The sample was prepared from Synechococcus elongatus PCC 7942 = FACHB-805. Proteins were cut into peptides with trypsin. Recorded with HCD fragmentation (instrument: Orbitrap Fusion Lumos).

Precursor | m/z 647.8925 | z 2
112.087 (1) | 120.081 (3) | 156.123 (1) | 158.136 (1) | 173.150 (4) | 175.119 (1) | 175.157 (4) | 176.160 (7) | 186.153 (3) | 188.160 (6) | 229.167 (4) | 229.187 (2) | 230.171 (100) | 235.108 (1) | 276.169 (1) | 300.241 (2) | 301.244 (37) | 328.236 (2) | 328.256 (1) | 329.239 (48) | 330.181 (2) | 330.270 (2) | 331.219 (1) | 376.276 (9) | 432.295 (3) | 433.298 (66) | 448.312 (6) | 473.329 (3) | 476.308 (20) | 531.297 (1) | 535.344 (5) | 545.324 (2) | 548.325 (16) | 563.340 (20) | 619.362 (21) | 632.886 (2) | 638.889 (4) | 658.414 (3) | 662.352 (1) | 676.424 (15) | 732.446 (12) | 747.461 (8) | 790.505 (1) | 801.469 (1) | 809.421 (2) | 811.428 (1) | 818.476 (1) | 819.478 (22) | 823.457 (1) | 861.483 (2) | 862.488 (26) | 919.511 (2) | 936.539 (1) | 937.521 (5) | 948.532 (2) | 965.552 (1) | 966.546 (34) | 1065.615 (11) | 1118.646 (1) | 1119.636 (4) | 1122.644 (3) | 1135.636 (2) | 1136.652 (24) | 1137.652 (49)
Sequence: [+229.1629]-VFSLADGK[+229.1629], probability 0.99
Theoretical neutral mass: 1293.7698 Da
Intensity explained: 75%
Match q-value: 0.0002
From protein: DUF2996 domain-containing protein (Synpcc7942_1908, Q31LY1)
Peaks accounted for:
| m/z | ion |
|---|---|
| 120.081 | imm(F) |
| 230.171 | cleaved tag |
| 235.108 | int(FS) |
| 301.244 | a1 |
| 329.239 | b1 |
| 376.276 | y1 |
| 433.298 | y2 |
| 448.312 | a2 |
| 476.308 | b2 |
| 531.297 | y3-NH3 |
| 535.344 | a3 |
| 545.324 | b3-H2O |
| 548.325 | y3 |
| 563.340 | b3 |
| 619.362 | y4 |
| 638.889 | prec-H2O 2+ |
| 658.414 | b4-H2O |
| 676.424 | b4 |
| 732.446 | y5 |
| 747.461 | b5 |
| 801.469 | y6-H2O |
| 819.478 | y6 |
| 862.488 | b6 |
| 919.511 | b7 |
| 948.532 | y7-H2O |
| 966.546 | y7 |